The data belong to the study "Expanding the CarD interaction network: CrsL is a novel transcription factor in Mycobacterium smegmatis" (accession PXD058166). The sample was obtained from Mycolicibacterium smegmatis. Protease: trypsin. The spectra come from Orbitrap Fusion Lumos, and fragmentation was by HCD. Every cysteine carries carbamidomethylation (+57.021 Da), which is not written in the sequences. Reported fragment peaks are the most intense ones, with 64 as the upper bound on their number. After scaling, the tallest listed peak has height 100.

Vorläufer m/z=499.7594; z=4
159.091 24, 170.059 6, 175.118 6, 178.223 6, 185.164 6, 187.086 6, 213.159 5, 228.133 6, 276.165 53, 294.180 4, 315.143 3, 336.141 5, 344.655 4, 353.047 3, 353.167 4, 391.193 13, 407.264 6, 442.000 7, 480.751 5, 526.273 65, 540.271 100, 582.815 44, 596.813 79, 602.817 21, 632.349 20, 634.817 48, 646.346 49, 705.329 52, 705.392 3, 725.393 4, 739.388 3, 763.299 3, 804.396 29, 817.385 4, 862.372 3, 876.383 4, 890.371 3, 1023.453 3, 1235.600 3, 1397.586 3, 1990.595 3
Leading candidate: RTGRPYYNAIVWQDTR
Match confidence: 0.90
Modifications: none | Formula: C89H134N28O25 | Explained intensity: 60% | Bond coverage: 7 of 15 | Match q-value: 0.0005 | Taxon: Mycolicibacterium smegmatis | Residues whose order the peaks leave open: R1-A9
Interpreted peaks: 159.091 imm(W); 175.118 y(1); 185.164 internal IV-CO; 213.159 internal IV; 276.165 y(2); 315.143 internal WQ; 344.655 y(5)-NH3^2+; 353.167 y(5)^2+; 391.193 y(3); 540.271 b(9)^2+; 596.813 b(10)^2+; 646.346 b(11)^2+; 705.329 y(5); 739.388 b(12)^2+; 804.396 y(6)